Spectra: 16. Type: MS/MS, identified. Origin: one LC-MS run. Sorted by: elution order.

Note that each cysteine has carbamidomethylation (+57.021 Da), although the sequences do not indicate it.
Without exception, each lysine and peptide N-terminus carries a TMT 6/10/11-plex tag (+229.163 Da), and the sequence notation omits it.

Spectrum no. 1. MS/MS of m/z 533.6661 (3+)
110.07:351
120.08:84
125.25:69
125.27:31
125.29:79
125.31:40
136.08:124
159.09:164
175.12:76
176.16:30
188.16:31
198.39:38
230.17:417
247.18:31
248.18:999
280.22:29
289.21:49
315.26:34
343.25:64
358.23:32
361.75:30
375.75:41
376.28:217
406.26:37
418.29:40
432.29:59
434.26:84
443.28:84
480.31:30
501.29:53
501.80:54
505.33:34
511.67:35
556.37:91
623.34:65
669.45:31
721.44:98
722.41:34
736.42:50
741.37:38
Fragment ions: y1 +K = 376.28, y3 +SC = 623.34, y4 +I = 736.42, b2++ +KY = 375.75, b3++ +I = 432.29, Imm-Y = 136.08, whole tag = 230.17
Plausible peptides: {"KYIISCK": "highly likely"}

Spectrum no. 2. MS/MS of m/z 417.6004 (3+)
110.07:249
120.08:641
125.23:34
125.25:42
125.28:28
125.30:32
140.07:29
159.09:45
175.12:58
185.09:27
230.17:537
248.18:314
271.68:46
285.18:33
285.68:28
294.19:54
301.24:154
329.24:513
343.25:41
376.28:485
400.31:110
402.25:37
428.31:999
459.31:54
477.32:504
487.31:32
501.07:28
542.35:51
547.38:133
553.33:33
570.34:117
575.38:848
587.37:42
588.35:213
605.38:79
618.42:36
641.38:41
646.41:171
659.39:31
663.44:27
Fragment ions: y1 +K = 376.28, y2 +T = 477.32, y3 +Q = 605.38, b1 +V = 329.24, b2 +V = 428.31, b3 +F = 575.38, b4 +A = 646.41, y2-H2O = 459.31, y3-H2O = 587.37, y3-NH3 = 588.35, y3-H2O++ = 294.19, y4-NH3 = 659.39, a1 = 301.24, a2 = 400.31, a3 = 547.38, a4 = 618.42, Imm-F = 120.08, whole tag = 230.17
Plausible peptides: {"VVFAQTK": "almost certain"}

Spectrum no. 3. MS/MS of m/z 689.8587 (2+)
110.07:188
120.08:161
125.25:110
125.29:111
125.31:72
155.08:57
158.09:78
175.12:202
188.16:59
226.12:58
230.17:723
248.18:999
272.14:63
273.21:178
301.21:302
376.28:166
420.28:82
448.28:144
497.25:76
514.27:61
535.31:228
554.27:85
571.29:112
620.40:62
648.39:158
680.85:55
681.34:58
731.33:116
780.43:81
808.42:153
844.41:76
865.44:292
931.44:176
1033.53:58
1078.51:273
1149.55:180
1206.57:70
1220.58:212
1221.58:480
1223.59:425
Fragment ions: y1 +R = 175.12, y5 = 514.27, y6 +G = 571.29, y7 +C = 731.33, y8 +L = 844.41, y9 +S = 931.44, y10 +F = 1078.51, b1 +A = 301.21, b2 +F = 448.28, b3 +S = 535.31, b4 +L = 648.39, b5 +C = 808.42, b6 +G = 865.44, b8 +PA = 1033.53, y1-NH3 = 158.09, y2-NH3 = 272.14, y5-NH3 = 497.25, y6-NH3 = 554.27, a1 = 273.21, a2 = 420.28, a4 = 620.40, a5 = 780.43, precursor-H2O++ = 680.85, precursor-NH3++ = 681.34, int. GP = 155.08, int. GPA = 226.12, Imm-F = 120.08, whole tag = 230.17
Plausible peptides: {"AFSLCGPAGNR": "almost certain"}

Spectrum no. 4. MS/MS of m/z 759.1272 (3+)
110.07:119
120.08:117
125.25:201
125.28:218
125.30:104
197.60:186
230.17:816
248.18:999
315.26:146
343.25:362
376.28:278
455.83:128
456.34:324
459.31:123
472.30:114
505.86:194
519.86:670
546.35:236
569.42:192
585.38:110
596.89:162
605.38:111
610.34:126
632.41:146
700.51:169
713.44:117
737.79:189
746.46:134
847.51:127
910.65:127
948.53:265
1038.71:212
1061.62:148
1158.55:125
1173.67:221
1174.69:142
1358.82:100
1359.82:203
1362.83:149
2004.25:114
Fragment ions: y1 +K = 376.28, y3 +SM[Oxidation] = 610.34, b1 +I = 343.25, b2 +K = 700.51, b4 +PL = 910.65, b4++ = 455.83, b5 +Q = 1038.71, b5++ = 519.86, b7++ +PG = 596.89, b8++ +A = 632.41, y2-CH4SO = 459.31, y3-CH4SO = 546.35, y5-CH4SO = 746.46, y6-CH4SO = 847.51, y10-CH4SO = 1173.67, a1 = 315.26, precursor-CH4SO+++ = 737.79, whole tag = 230.17
Plausible peptides: {"IKPLQPGATTSLSM[Oxidation]K": "almost certain"}
Likely interfering peptide: LLISQQTQK [z=2] - b2 = 456.34, b3 = 569.42, y3 = 605.38, y6 = 948.53, y7 = 1061.62

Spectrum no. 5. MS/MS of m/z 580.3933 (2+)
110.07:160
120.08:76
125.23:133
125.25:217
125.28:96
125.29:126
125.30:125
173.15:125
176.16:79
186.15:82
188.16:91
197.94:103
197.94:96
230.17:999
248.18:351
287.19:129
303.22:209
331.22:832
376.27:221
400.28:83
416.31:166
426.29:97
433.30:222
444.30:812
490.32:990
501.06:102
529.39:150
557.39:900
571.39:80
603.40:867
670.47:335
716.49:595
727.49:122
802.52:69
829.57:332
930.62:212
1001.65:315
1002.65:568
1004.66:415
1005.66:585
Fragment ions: y1 +K = 376.27, y2 +G = 433.30, y3 +G = 490.32, y4 +I = 603.40, y5 +I = 716.49, y6 +I = 829.57, b1 +T = 331.22, b2 +I = 444.30, b3 +I = 557.39, b4 +I = 670.47, b5 +G = 727.49, b2-H2O = 426.29, a1 = 303.22, a2 = 416.31, a3 = 529.39, precursor-H2O++ = 571.39, whole tag = 230.17
Plausible peptides: {"TIIIGGK": "almost certain"}

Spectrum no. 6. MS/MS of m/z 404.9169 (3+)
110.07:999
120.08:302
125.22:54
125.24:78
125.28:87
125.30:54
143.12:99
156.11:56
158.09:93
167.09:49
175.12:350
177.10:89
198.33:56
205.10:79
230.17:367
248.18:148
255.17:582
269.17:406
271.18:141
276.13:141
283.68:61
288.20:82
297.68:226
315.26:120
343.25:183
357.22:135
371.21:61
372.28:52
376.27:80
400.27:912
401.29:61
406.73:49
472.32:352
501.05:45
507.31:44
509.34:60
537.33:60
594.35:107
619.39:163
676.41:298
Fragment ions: y1 +R = 175.12, y2 +L = 288.20, y3 +L = 401.29, y4 +A = 472.32, y5 +F = 619.39, y6 +G = 676.41, b1 +I = 343.25, b2 +G = 400.27, b3 +H = 537.33, b3++ = 269.17, b4 +G = 594.35, b4++ = 297.68, b5++ +F = 371.21, b6++ +A = 406.73, y1-NH3 = 158.09, y2-NH3 = 271.18, a1 = 315.26, a2 = 372.28, a3 = 509.34, int. GF-CO = 177.10, int. GF = 205.10, int. GFA = 276.13, Imm-H = 110.07, Imm-F = 120.08, whole tag = 230.17
Plausible peptides: {"IGHGFALLR": "almost certain"}

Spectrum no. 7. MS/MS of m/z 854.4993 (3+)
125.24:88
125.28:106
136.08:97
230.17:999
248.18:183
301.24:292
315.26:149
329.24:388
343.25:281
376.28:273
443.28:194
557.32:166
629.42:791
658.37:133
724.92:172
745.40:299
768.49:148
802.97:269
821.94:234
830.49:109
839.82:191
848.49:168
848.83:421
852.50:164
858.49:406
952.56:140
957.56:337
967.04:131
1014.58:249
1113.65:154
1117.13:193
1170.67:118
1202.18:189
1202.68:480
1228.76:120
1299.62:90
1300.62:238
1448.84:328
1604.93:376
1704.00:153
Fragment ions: y1 +K = 376.28, y4 +PGV = 629.42, y9 = 1228.76, y11 +GY = 1448.84, y11++ = 724.92, y13 +GV = 1604.93, y13++ = 802.97, y14 +V = 1704.00, y14++ = 852.50, y16++ +SL = 952.56, y19++ +NNT = 1117.13, b1 +V = 329.24, b2 +N = 443.28, b3 +N = 557.32, b4 +T = 658.37, b5 +S = 745.40, b6 +L = 858.49, b7 +V = 957.56, b8 +G = 1014.58, b9 +V = 1113.65, b10 +G = 1170.67, b16++ = 967.04, y5-NH3 = 768.49, a1 = 301.24, a6 = 830.49, precursor-H2O+++ = 848.49, precursor-NH3+++ = 848.83, Imm-Y = 136.08, whole tag = 230.17
Plausible peptides: {"VNNTSLVGVGYTQTLRPGVK": "almost certain"}

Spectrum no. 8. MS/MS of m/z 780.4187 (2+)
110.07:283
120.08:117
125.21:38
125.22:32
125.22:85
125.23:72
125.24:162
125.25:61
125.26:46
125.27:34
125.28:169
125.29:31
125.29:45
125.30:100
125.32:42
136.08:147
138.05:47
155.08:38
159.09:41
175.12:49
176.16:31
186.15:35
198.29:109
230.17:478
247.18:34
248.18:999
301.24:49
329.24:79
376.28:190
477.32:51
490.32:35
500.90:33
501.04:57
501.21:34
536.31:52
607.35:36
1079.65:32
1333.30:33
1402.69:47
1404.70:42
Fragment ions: y1 +K = 376.28, y2 +C = 536.31, b1 +V = 329.24, b3 +MF = 607.35, a1 = 301.24, Imm-F = 120.08, whole tag = 230.17
Plausible peptides: {"VMFACSVCK": "highly likely"}

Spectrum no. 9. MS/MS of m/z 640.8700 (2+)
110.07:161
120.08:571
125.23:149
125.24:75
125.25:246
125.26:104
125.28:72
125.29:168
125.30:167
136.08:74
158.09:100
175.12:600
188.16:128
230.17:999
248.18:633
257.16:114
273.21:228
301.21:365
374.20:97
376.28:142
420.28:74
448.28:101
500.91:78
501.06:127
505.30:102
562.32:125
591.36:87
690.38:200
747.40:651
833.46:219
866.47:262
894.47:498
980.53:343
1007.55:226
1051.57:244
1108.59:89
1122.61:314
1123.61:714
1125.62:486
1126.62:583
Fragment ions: y1 +R = 175.12, y5 = 591.36, y8 +GGQ = 833.46, y9 +F = 980.53, b1 +A = 301.21, b2 +F = 448.28, b3 +G = 505.30, b4 +G = 562.32, b5 +Q = 690.38, b6 +G = 747.40, b7 +F = 894.47, b8 +L = 1007.55, y1-NH3 = 158.09, y2-NH3 = 257.16, a1 = 273.21, a2 = 420.28, a7 = 866.47, Imm-F = 120.08, whole tag = 230.17
Plausible peptides: {"AFGGQGFLVR": "almost certain"}

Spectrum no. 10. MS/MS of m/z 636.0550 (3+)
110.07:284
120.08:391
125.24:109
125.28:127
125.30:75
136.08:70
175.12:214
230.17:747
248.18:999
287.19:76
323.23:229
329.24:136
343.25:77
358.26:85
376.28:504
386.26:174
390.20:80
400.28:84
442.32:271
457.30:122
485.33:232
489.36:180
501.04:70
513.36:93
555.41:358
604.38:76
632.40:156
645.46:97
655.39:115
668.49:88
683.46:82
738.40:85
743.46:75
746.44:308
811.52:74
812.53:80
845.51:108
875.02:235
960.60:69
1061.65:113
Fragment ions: y1 +R = 175.12, y3 +LK = 645.46, y3++ = 323.23, y6 +TVD = 960.60, y7 +T = 1061.65, b1 +G = 287.19, b2 +V = 386.26, b3 +V = 485.33, b4 +F = 632.40, b5 +N = 746.44, b6 +V = 845.51, y4-NH3 = 743.46, a2 = 358.26, Imm-F = 120.08, whole tag = 230.17
Plausible peptides: {"GVVFNVTTVDLKR": "almost certain"}

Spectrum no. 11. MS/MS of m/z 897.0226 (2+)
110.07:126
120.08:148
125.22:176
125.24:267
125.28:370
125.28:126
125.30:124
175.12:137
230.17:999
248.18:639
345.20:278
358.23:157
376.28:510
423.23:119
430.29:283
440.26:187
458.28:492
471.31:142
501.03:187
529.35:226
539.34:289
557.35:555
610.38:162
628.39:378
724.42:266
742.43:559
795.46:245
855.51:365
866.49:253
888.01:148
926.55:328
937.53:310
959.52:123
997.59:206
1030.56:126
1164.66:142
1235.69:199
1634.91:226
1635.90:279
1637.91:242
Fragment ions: y1 +R = 175.12, y4 +PPA = 440.26, b2 +GA = 358.23, b3 +L = 471.31, b9 = 959.52, b10 +A = 1030.56, y4-NH3 = 423.23, precursor-H2O++ = 888.01, whole tag = 230.17
Plausible peptides: {"GALATGGMAAPLLPPAR": "highly likely"}

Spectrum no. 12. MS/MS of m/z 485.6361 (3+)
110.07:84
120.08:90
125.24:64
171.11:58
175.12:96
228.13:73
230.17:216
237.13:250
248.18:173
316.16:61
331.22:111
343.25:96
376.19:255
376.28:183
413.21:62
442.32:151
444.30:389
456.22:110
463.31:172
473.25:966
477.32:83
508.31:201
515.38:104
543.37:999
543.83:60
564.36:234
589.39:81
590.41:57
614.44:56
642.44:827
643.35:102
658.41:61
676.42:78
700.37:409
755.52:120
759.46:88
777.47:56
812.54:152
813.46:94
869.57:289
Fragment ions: y1 +R = 175.12, y4 +GSG = 376.19, y5 +P = 473.25, y5++ = 237.13, y7 +GL = 643.35, y8 +G = 700.37, y9 +L = 813.46, b1 +T = 331.22, b2 +L = 444.30, b3 +V = 543.37, b4 +V = 642.44, b5 +L = 755.52, b6 +G = 812.54, b7 +G = 869.57, y5-NH3 = 456.22, a3 = 515.38, a4 = 614.44, int. LG = 171.11, int. LGG = 228.13, whole tag = 230.17
Plausible peptides: {"TLVVLGGLPGSGR": "almost certain"}

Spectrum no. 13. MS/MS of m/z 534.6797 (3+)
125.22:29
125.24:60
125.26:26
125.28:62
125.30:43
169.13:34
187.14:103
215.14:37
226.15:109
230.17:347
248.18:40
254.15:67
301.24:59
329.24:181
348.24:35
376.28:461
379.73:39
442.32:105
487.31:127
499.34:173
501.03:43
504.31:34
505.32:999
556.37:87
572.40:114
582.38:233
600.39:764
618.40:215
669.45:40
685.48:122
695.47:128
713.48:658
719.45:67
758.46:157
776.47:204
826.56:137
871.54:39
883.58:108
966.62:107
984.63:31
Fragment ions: y1 +K = 376.28, y2 +E = 505.32, y3 +I = 618.40, y4 +T = 719.45, y5 +G = 776.47, b1 +V = 329.24, b2 +I = 442.32, b3 +G = 499.34, b4 +T = 600.39, b5 +L = 713.48, b6 +L = 826.56, b7 +G = 883.58, b8 +T = 984.63, y2-H2O = 487.31, y5-H2O = 758.46, y5-H2O++ = 379.73, y6-H2O = 871.54, b4-H2O = 582.38, b5-H2O = 695.47, b8-H2O = 966.62, a1 = 301.24, a4 = 572.40, a5 = 685.48, int. TL-CO = 187.14, int. TL = 215.14, whole tag = 230.17
Plausible peptides: {"VIGTLLGTIEK": "almost certain"}

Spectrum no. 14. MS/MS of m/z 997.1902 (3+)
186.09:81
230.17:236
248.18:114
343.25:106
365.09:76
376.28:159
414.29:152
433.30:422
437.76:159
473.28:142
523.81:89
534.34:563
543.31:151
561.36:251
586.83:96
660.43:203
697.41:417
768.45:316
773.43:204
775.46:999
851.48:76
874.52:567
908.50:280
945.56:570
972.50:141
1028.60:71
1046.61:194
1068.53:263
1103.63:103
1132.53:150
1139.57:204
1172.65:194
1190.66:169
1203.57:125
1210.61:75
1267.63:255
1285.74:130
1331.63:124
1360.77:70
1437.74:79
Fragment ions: y1 +K = 376.28, y2 +G = 433.30, y3 +T = 534.34, y4 +Y = 697.41, y5 +A = 768.45, y7 +GM[Oxidation] = 972.50, y8 +C = 1132.53, y9 +A = 1203.57, y11 +GA = 1331.63, b1 +L = 343.25, b2 +A = 414.29, b3 +F = 561.36, b4 +V = 660.43, b5 +D = 775.46, b6 +V = 874.52, b7 +A = 945.56, b8 +T = 1046.61, b9 +G = 1103.63, b10 +S = 1190.66, b12 +LG = 1360.77, y6-CH4SO = 851.48, y7-CH4SO = 908.50, y8-CH4SO = 1068.53, y9-CH4SO = 1139.57, y10-CH4SO = 1210.61, y11-CH4SO = 1267.63, y13-CH4SO = 1437.74, b8-H2O = 1028.60, b10-H2O = 1172.65, b11-H2O = 1285.74, int. GQ = 186.09, int. CGM[Oxidation] = 365.09, whole tag = 230.17
Plausible peptides: {"LAFVDVATGSLGQGLGAACGM[Oxidation]AYTGK": "almost certain"}

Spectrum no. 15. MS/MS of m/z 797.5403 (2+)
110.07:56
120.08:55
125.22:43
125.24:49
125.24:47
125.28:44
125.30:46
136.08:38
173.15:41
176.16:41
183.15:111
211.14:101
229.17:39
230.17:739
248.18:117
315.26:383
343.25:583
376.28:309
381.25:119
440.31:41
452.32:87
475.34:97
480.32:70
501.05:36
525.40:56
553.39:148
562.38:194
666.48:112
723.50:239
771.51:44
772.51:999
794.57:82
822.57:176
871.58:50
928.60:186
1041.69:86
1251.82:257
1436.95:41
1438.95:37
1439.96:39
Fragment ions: y1 +K = 376.28, y2 +V = 475.34, y3 +S = 562.38, y5 +PL = 772.51, y6 +V = 871.58, y7 +G = 928.60, y8 +L = 1041.69, y10 +PL = 1251.82, b1 +L = 343.25, b2 +P = 440.31, b3 +L = 553.39, b4 +L = 666.48, b5 +G = 723.50, b6 +V = 822.57, a1 = 315.26, a3 = 525.40, a6 = 794.57, int. PL-CO = 183.15, int. PL = 211.14, int. PLLG = 381.25, int. PLLGV = 480.32, whole tag = 230.17
Plausible peptides: {"LPLLGVPLSVK": "almost certain"}

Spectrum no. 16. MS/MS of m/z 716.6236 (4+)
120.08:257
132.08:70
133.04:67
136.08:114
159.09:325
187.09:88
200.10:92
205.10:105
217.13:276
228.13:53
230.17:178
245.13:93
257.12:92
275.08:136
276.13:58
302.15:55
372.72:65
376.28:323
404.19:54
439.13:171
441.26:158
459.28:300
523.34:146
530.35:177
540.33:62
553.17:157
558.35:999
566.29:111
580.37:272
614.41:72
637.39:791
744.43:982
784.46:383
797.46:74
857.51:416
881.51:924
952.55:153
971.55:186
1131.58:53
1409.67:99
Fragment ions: y1 +K = 376.28, y2 +F = 523.34, y3 +G = 580.37, y4 +G = 637.39, y5 +F = 784.46, y6 +P = 881.51, y6++ = 441.26, y7 +A = 952.55, b3 +AGT = 459.28, b4 +V = 558.35, b5 +W = 744.43, b6 +I = 857.51, b7 +N = 971.55, b8 +C = 1131.58, b10 +YD = 1409.67, b4-H2O = 540.33, a4 = 530.35, int. AQ = 200.10, int. FG = 205.10, int. PF-CO = 217.13, int. IN = 228.13, int. PF = 245.13, int. GAQ = 257.12, int. NC = 275.08, int. FGA = 276.13, int. PFG = 302.15, int. FGAQ = 404.19, int. CYD = 439.13, int. NCYD = 553.17, Imm-F = 120.08, Imm-C(cam) = 133.04, Imm-Y = 136.08, Imm-W = 159.09, whole tag = 230.17
Plausible peptides: {"AGTVWINCYDVFGAQAPFGGFK": "almost certain"}

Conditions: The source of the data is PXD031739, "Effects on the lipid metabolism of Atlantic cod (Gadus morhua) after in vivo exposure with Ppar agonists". The analysed material came from Gadus morhua. Liver lysed in urea, trypsin digested, TMT 10-plex labelled, high-pH reversed-phase fractionated into 8 fractions, 2-hour nano-LC gradient, Q Exactive HF. Experimental condition: material: liver. The peptides result from digestion with trypsin. MS2 fragmentation method: HCD.